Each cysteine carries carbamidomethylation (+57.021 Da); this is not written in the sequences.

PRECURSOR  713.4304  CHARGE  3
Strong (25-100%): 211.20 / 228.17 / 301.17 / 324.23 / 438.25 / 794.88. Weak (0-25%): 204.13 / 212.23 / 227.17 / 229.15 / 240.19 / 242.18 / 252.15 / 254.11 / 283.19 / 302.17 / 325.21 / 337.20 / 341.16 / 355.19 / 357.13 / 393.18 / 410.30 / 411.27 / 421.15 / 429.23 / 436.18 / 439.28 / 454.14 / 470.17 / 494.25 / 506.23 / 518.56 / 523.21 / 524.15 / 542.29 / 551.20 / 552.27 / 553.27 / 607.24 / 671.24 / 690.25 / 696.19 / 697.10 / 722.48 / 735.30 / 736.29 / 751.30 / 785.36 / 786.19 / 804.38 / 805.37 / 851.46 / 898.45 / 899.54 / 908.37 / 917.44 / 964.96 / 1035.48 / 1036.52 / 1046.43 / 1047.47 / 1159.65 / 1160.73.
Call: PLINIPVGTVVHNIELKPGK
Estimated probability: 0.99
PTMs: none
Molecular formula: C99H168N26O26
Calculated monoisotopic mass: 2137.2623 Da
Cleavages seen: 12 of 19
Species: Bacillus subtilis
Precursor neutral mass: 2137.269 Da
Termini: one end was not made by the enzyme
Residues whose order the peaks leave open: P1-L2, P6-G8, T9-V11, N13-I14, G19-K20
Identified fragments: 204.13: y2, 301.17: y3, 429.23: y4, 542.29: y5, 671.24: y6, 898.45: y8, 1035.48: y9, 518.56: y9^2, 794.88: y15^2, 851.46: y16^2, 908.37: y17^2, 964.96: y18^2, 211.20: b2, 324.23: b3, 438.25: b4, 551.20: b5, 804.38: b8, 283.19: y3-18, 421.15: b4-17, 410.30: a4, 439.28: b4 isotope, 552.27: b5 isotope, 1036.52: y9 isotope

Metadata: The analysed material came from Bacillus subtilis subsp. subtilis NCIB 3610 = ATCC 6051 = DSM 10. Recorded for this sample: strain: NCIB 3610; material: pellicle biofilm cells; time: 28 h. The protease used was trypsin. Fragmentation method: HCD. Fragment m/z values are accurate only to about 0.5.